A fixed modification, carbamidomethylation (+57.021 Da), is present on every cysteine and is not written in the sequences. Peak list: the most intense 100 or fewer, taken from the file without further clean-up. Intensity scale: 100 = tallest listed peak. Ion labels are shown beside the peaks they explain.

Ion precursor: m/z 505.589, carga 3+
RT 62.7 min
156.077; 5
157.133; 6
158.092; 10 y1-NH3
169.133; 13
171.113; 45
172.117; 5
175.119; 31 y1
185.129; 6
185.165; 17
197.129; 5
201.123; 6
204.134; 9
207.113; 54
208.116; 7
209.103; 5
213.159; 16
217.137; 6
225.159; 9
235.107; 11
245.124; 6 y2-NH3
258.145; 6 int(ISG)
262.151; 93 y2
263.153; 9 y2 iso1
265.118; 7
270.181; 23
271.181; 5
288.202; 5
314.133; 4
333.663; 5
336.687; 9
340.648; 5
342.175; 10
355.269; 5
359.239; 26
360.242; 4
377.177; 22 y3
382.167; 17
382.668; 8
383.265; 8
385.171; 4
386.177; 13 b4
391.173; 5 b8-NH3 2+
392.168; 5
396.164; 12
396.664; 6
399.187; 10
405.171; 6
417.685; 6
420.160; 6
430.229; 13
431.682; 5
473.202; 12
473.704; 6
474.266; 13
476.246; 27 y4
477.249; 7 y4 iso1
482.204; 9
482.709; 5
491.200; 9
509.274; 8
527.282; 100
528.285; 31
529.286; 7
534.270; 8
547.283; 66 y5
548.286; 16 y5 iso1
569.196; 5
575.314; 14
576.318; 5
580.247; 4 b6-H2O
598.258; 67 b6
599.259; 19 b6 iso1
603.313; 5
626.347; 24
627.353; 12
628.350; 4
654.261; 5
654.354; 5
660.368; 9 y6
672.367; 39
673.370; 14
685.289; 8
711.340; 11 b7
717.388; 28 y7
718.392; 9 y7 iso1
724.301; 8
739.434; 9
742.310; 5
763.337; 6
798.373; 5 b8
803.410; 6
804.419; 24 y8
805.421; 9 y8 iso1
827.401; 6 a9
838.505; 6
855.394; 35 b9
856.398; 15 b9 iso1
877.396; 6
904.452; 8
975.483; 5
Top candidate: GGRDPDISGLAVDSR
ID confidence: 0.99
Other candidates: none close
Calculated monoisotopic mass: 1513.7485 Da
Share of listed intensity explained: 40%
Neutral mass: 1513.745 Da
Order taken from the database: G1-D4, P5-D6
Looks chimeric with: AYEGGGHAYHATMPTDALR, charge 4, m/z 505.23; its peaks: b2 235.107, y2 288.202, y3 359.239, y4 474.266, y5 575.314, y6 672.367, y7 803.410, y8 904.452

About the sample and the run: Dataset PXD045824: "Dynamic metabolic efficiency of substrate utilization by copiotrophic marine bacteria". Species in the dataset: Alteromonas macleodii and Ruegeria pomeroyi DSS-3. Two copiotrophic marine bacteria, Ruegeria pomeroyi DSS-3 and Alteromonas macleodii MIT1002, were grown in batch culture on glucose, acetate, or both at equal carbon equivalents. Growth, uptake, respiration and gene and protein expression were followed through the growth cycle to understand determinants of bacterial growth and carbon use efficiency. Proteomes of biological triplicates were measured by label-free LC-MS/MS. Sample conditions: strain: DSS-3; material: cells; medium: acetate. Cleaved with trypsin. The peptides were measured on Orbitrap Fusion.